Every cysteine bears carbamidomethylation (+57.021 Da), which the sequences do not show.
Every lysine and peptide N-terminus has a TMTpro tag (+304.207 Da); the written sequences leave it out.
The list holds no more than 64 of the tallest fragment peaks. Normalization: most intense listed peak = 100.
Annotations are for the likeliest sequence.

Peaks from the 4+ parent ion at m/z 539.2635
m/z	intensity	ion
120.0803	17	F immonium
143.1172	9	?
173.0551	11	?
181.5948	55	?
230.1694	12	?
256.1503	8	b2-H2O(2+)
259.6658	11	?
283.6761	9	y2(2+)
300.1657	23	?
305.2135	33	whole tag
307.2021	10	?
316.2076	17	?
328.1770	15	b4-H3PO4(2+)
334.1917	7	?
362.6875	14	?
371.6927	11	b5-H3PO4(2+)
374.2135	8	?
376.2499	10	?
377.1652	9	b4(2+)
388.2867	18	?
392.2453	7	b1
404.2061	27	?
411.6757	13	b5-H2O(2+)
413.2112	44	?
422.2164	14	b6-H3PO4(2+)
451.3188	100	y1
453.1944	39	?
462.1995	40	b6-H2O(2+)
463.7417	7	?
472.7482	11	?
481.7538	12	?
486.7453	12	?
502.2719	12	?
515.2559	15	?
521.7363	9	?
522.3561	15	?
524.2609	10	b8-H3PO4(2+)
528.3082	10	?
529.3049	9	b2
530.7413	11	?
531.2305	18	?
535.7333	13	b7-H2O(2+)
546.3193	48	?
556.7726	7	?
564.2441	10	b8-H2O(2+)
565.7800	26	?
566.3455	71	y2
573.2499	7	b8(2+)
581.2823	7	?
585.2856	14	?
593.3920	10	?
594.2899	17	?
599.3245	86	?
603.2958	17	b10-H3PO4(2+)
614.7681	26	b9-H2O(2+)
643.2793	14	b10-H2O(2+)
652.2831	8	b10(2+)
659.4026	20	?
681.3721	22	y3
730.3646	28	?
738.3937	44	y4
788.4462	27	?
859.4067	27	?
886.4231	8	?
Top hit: SHS[+79.9663]GSTFGTGLGDDK
Assignment confidence: strong
Molecular formula: C76[13C]14H143N20[15N]4O34P
Precursor mass error: -1.8 ppm
Explained intensity: 41%
Backbone bonds with an ion: 9 of 14
Precursor neutral mass: 2153.025 Da

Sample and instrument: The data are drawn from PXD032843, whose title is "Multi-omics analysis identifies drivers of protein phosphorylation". The sample comes from Mus musculus. Sample conditions: strain: Collaborative Cross strains (mixed in multiplex); material: heart; treatment: fasted 6 hours; extract: Fe-NTA phosphopeptide enrichment; multiplexed samples: male and female mice of 58 Collaborative Cross strains plus pooled reference. Proteins were proteolysed with trypsin. Spectra were acquired by HCD fragmentation.